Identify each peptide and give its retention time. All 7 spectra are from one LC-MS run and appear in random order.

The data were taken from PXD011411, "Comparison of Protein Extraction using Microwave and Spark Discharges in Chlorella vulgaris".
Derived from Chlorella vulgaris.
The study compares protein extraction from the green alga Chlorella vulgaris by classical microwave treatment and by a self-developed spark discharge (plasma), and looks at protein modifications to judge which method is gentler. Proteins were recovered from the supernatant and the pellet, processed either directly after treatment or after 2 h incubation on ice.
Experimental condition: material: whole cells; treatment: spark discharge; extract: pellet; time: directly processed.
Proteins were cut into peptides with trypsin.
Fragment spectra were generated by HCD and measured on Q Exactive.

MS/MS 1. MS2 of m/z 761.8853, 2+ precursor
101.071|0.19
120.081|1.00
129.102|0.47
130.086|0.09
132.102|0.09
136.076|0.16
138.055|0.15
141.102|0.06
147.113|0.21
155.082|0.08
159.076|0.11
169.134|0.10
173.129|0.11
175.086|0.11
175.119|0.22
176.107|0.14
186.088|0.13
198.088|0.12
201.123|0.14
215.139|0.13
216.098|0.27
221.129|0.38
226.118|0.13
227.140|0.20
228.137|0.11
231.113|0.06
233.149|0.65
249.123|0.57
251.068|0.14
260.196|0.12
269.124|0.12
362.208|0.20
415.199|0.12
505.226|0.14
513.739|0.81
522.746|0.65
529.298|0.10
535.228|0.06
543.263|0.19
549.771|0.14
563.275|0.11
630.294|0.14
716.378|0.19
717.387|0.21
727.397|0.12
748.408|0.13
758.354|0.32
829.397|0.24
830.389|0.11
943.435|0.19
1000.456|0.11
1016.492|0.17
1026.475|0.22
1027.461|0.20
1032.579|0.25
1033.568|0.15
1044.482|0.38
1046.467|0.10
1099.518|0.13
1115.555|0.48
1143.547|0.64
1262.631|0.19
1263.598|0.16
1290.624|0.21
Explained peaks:
  101.071 Q immonium
  120.081 F immonium
  132.102 y1
  173.129 internal TV-CO
  186.088 internal AN
  198.088 internal SQ-H2O
  201.123 internal TV
  215.139 y2-H2O
  216.098 internal SQ
  221.129 internal FT-CO
  231.113 internal FT-H2O
  233.149 y2
  249.123 internal FT
  362.208 y3-H2O
  415.199 b4
  513.739 b10-H2O²⁺
  522.746 b10²⁺
  543.263 b5
  563.275 b11-H2O²⁺
  630.294 b6
  758.354 b7
  829.397 b8
  943.435 b9
  1016.492 a10
  1026.475 b10-H2O
  1027.461 b10-NH3
  1044.482 b10
  1115.555 a11
  1143.547 b11
  1262.631 a12
  1290.624 b12
Peptide: RGNSQSQANTVFTL (confident)
Elution time: 86.1 minutes

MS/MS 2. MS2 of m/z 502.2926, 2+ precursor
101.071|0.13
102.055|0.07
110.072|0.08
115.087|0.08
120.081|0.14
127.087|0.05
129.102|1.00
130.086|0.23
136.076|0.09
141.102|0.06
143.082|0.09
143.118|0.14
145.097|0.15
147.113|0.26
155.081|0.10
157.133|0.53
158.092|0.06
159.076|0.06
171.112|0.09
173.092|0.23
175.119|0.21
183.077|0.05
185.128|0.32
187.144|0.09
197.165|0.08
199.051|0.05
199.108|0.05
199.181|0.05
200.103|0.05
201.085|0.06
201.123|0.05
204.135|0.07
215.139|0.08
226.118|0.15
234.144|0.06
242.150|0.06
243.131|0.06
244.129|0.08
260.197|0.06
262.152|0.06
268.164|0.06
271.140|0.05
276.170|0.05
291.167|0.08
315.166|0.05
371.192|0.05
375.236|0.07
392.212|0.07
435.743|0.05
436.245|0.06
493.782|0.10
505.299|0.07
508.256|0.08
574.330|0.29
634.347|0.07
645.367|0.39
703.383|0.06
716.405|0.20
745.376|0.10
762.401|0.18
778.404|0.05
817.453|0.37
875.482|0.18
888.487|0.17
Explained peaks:
  101.071 Q immonium
  102.055 E immonium
  129.102 y1-H2O
  130.086 y1-NH3
  147.113 y1
  234.144 y2
  291.167 y3
  392.212 y4
  493.782 parent-NH3²⁺
  505.299 y5
  634.347 y6
  745.376 y7-NH3
  762.401 y7
  875.482 y8
Peptide: KLQELTGSK (confident)
Elution time: 34.3 minutes

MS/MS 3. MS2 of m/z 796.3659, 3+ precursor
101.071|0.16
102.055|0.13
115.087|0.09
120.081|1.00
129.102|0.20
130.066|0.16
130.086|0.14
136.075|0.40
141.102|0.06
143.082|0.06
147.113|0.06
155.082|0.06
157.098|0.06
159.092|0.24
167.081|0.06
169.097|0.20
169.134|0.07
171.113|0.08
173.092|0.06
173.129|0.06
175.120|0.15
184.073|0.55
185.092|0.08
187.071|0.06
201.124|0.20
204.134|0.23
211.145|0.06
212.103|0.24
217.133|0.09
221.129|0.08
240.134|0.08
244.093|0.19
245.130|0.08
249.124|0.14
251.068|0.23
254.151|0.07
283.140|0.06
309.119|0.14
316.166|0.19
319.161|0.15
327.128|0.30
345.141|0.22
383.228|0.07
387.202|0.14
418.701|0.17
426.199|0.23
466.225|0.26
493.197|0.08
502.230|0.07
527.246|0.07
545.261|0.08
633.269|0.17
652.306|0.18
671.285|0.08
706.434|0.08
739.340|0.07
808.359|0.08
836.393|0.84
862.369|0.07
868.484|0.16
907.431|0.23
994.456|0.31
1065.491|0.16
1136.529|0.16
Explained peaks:
  102.055 E immonium
  115.087 internal AA-CO
  120.081 F immonium
  129.102 y1-H2O
  130.086 y1-NH3
  141.102 internal AP-CO
  143.082 internal AA
  147.113 y1
  155.082 internal AT-H2O
  157.098 internal PS-CO
  159.092 W immonium
  167.081 internal PS-H2O
  169.097 internal AP
  173.092 internal AT
  173.129 internal TV-CO
  185.092 internal PS
  187.071 internal DA
  201.124 internal TV
  204.134 y2
  217.133 internal PF-CO
  221.129 internal TF-CO
  244.093 b3
  245.130 internal PF
  249.124 internal TF
  316.166 internal PFA
  319.161 y3
  327.128 b4-H2O
  345.141 b4
  387.202 internal PFAA
  418.701 y7²⁺
  426.199 b5-H2O
  466.225 y4
  493.197 internal TFED
  527.246 b6-H2O
  545.261 b6
  633.269 internal PSWFD
  652.306 y5
  739.340 y6
  836.393 y7
  907.431 y8
  994.456 y9
  1065.491 y10
  1136.529 y11
Peptide: GDATVTFEDPFAAASAPSWFDGK (confident)
Elution time: 149.7 minutes

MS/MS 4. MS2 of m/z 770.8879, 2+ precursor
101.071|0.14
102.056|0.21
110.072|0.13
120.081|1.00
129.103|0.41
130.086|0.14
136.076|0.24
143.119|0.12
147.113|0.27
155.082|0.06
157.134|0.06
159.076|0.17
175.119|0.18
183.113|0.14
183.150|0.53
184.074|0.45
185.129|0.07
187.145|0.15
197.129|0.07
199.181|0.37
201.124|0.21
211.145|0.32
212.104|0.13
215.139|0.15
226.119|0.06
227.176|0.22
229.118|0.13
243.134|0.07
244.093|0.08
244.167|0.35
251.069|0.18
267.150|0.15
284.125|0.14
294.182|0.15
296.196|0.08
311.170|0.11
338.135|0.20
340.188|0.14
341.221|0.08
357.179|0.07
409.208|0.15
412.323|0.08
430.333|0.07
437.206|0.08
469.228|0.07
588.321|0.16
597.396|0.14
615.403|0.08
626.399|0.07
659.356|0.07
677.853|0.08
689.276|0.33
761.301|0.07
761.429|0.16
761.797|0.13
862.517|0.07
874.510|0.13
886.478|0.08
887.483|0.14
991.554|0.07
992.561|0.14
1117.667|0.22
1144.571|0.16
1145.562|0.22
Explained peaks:
  101.071 Q immonium
  102.056 E immonium
  120.081 F immonium
  129.103 y1-H2O
  130.086 y1-NH3
  147.113 y1
  159.076 a2
  284.125 b3
  294.182 y2
  340.188 internal PLE
  357.179 internal EVQ
  469.228 internal PLEE
  588.321 y4
  659.356 y5
  677.853 y11²⁺
  886.478 y7
  1144.571 y9
Peptide: DAPLEEVQAFFFK (confident)
Elution time: 158.1 minutes

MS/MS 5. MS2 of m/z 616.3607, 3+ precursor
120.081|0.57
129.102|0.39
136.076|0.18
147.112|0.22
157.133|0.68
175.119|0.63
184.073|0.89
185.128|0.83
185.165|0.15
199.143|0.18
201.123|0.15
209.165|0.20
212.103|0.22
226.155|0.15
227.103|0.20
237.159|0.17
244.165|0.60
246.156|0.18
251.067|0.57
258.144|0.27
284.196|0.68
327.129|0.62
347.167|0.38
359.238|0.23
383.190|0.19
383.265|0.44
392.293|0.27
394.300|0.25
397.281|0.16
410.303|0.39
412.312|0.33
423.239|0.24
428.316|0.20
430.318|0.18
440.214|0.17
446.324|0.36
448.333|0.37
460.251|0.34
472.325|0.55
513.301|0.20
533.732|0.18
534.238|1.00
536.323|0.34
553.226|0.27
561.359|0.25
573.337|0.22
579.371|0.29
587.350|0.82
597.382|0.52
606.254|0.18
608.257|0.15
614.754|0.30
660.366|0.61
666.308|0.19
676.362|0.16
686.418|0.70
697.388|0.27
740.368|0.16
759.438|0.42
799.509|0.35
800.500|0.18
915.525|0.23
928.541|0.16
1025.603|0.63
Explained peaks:
  157.133 a2
  175.119 y1
  185.128 b2
  246.156 y2
  284.196 b3
  327.129 internal PND
  359.238 y3
  383.265 b4
  440.214 internal LPND
  472.325 y4
  513.301 y9²⁺
  553.226 internal PNDPE
  587.350 y5
  666.308 internal PNDPEL
  676.362 y12²⁺
  686.418 y6
  799.509 y7
  928.541 y8
  1025.603 y9
Peptide: ALVVLPNDPELVDILAR (confident)
Elution time: 145.9 minutes

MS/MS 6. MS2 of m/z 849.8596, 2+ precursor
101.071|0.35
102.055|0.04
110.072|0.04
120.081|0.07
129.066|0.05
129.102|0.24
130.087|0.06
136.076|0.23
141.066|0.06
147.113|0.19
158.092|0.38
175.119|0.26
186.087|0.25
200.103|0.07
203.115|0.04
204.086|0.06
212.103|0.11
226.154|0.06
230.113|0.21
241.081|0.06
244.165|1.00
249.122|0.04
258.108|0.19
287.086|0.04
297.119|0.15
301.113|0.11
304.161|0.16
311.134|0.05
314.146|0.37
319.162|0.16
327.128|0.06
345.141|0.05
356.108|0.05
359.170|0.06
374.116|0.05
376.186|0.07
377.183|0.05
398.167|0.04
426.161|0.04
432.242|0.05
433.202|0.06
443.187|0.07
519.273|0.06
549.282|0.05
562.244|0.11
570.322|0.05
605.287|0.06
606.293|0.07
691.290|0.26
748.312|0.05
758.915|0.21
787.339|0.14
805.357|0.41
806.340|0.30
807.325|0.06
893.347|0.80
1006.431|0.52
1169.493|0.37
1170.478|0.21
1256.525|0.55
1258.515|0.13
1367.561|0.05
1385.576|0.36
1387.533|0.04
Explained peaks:
  101.071 Q immonium
  102.055 E immonium
  136.076 Y immonium
  158.092 a2
  175.119 y1
  186.087 b2
  200.103 internal AQ
  230.113 internal QE-CO
  258.108 internal QE
  297.119 b3-NH3
  304.161 y2
  314.146 b3
  327.128 internal QES-H2O
  345.141 internal QES
  356.108 internal DEE-H2O
  374.116 internal DEE
  426.161 b4-NH3
  433.202 y3
  443.187 b4
  562.244 y4
  691.290 y5
  748.312 y12-H2O²⁺
  893.347 y7
  1006.431 y8
  1169.493 y9
  1256.525 y10
  1367.561 y11-H2O
  1385.576 y11
Peptide: NAQESYLSDEEEER (confident)
Elution time: 48.9 minutes

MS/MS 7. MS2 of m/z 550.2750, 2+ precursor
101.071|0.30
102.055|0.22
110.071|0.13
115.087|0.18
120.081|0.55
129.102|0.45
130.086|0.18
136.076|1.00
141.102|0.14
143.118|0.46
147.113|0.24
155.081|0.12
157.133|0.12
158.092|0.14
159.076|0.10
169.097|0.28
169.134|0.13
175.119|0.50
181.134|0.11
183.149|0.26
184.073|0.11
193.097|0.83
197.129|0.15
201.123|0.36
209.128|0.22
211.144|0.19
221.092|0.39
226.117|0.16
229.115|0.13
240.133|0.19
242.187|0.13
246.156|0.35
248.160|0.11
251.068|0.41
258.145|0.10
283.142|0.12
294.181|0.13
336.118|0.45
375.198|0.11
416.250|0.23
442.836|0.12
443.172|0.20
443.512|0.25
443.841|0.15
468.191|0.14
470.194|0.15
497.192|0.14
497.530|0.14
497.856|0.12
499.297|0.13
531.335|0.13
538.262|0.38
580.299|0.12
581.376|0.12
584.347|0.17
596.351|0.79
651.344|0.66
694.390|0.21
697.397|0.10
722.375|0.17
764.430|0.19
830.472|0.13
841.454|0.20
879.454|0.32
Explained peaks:
  102.055 E immonium
  136.076 Y immonium
  158.092 y1-NH3
  175.119 y1
  193.097 a2
  221.092 b2
  246.156 y2
  336.118 b3
  375.198 y3
  538.262 y4
  651.344 y5
  764.430 y6
  879.454 y7
Peptide: GYDIIYEAR (confident)
Elution time: 75.5 minutes